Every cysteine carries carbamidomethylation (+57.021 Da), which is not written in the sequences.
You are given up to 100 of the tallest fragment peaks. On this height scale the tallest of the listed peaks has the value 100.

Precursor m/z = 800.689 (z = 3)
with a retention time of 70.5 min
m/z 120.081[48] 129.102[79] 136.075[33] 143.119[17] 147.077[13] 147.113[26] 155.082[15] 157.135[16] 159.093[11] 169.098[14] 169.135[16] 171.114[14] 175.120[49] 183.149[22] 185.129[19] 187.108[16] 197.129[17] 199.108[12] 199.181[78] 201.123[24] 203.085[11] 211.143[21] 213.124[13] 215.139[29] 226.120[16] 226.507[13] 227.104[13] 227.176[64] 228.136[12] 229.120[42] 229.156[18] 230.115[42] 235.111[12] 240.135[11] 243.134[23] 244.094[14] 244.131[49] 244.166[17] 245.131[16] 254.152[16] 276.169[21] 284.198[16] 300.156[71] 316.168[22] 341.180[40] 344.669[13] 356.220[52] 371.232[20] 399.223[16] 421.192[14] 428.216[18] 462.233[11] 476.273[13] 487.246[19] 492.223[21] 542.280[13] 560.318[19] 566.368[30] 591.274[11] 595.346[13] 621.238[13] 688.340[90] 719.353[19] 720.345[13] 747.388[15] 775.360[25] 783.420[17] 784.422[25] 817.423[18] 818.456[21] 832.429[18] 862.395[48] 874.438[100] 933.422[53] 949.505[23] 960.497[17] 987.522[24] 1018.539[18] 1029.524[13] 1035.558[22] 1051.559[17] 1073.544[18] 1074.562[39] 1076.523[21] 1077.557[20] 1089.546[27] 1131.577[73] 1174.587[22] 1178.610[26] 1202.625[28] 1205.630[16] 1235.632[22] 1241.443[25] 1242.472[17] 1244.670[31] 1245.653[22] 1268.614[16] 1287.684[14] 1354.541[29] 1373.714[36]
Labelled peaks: 175.12 y1 +R; 462.23 y4 +ASE; 591.27 y5 +E; 344.67 y6²⁺ +P; 775.36 y7 +S; 862.40 y8 +S; 933.42 y9 +A; 1241.44 b12; 621.24 b12²⁺; 1354.54 b13 +L
Putative peptide: DGGGTDDEHLDELLASSPEASER
Confidence: probable
Modified residues: none
Elemental formula: C96H150N28O44
Intensity explained: 11%
Residues the ladder does not order: D1-E12, A20-E22
Probably co-isolated: IIELGSLGEGAGGAVTR (2+, m/z 800.44): 227.18 b2; 276.17 y2; 356.22 b3; 560.32 y6; 817.42 y9; 874.44 y10; 987.52 y11; 1074.56 y12; 1131.58 y13; 1244.67 y14; 1373.71 y15

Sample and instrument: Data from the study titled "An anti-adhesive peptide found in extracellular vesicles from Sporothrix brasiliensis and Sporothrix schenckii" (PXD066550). The sample derives from Sporothrix sp. The proteins were cleaved with trypsin. Fragmentation by HCD; spectra measured on Orbitrap Exploris 480.